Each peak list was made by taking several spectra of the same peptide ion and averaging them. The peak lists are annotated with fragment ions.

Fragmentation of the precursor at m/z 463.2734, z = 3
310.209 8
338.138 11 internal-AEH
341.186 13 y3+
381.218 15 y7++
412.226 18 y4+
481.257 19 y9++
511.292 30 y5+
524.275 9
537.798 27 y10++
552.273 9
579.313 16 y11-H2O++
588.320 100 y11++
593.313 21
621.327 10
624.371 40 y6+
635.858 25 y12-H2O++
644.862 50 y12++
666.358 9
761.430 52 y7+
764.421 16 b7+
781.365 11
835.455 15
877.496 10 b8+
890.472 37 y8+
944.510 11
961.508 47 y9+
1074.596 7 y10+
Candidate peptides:
  VLTLAEHLVAHGK (very strong, 99%)
Intensity explained: 84% | Cleavages seen: 10 of 12

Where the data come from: The origin of the sample is Zea mays. Fragment ions were generated by CID.